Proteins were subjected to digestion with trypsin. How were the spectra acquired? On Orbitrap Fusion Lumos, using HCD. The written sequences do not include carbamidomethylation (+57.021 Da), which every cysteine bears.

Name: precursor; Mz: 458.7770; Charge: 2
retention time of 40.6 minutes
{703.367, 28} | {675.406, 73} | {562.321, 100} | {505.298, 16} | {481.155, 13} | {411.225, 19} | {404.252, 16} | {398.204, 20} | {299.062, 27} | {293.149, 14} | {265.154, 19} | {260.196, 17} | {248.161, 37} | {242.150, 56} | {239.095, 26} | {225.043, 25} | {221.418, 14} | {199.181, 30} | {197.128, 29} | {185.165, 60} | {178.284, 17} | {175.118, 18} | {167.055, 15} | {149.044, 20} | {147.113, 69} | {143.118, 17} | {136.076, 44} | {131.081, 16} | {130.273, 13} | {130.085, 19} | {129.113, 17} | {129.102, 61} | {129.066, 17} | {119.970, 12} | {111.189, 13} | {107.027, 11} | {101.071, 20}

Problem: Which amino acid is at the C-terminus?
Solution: The residue is lysine (K).

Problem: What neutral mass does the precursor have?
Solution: 915.539 Da, obtained as 2 × (m/z − 1.00728).

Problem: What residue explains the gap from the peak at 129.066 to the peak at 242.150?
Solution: Subtraction gives 113.084, which matches the residue mass of leucine or isoleucine (L/I) (113.084).

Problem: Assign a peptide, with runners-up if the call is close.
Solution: GALLGTSGLK [almost certain]

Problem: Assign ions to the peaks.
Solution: 562.321 y6, 675.406 y7, 147.113 y1, 129.102 y1-H2O, 242.150 b3, 101.071 a2, 130.085 y1-NH3, 129.066 b2, 260.196 y2, 404.252 y4, 505.298 y5

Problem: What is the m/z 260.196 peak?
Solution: The peak at m/z 260.196 is the ion y2, which here means the last 2 residues (LK), charge 1+.

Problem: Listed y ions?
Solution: y1, y2, y4, y5, y6 and y7.

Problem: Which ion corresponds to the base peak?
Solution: The peak at m/z 562.321 is assigned to y6, which represents the last 6 residues (GTSGLK), charge 1+.

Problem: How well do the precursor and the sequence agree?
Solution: The expected m/z is 458.7767, making the error +0.6 ppm.